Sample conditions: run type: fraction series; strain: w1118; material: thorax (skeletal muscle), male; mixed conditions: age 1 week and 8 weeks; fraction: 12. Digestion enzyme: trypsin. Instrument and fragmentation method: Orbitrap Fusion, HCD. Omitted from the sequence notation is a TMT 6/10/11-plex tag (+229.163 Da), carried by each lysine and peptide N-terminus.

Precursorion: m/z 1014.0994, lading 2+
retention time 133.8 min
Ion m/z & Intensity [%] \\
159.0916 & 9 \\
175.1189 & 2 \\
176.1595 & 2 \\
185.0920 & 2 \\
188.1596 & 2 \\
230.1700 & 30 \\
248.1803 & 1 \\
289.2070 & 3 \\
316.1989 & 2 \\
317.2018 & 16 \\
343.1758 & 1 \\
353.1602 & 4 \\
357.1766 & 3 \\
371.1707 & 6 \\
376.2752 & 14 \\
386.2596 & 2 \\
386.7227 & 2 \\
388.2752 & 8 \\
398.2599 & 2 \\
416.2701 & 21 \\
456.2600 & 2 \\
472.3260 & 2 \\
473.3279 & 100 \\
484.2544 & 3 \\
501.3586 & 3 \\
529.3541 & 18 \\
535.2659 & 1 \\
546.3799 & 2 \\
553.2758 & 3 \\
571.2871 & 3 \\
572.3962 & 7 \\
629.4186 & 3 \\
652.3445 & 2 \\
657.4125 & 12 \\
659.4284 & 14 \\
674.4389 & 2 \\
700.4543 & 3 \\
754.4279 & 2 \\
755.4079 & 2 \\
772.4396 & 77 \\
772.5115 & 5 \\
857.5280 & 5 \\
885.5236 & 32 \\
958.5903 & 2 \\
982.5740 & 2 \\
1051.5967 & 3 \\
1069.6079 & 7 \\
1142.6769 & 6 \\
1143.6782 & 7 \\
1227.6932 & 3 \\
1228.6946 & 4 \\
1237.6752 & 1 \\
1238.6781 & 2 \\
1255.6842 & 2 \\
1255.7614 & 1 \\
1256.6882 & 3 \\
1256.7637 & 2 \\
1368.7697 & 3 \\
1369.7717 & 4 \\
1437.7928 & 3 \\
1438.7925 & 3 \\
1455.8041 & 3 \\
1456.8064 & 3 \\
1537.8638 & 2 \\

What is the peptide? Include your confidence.
SVLQDLPSWISVPK (confident)

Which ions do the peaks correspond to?
376.2752,y1
473.3279,y2
572.3962,y3
659.4284,y4
772.5115,y5
958.5903,y6
1142.6769,y8
1255.7614,y9
317.2018,b1
416.2701,b2
529.3541,b3
657.4125,b4
772.4396,b5
885.5236,b6
982.5740,b7
1069.6079,b8
1255.6842,b9
1368.7697,b10
1455.8041,b11
398.2599,b2-H2O
754.4279,b5-H2O
755.4079,b5-NH3
1051.5967,b8-H2O
1237.6752,b9-H2O
1437.7928,b11-H2O
289.2070,a1
388.2752,a2
501.3586,a3
629.4186,a4
857.5280,a6
1227.6932,a9
185.0920,internal PS
353.1602,internal PSW-H2O
357.1766,internal LQD
371.1707,internal PSW
484.2544,internal LPSW
571.2871,internal PSWIS
159.0916,imm. W
230.1700,whole tag
1143.6782,y8 iso1
1228.6946,a9 iso1
1238.6781,b9-H2O iso1
1256.6882,b9 iso1
1256.7637,y9 iso1
1369.7717,b10 iso1
1438.7925,b11-H2O iso1
1456.8064,b11 iso1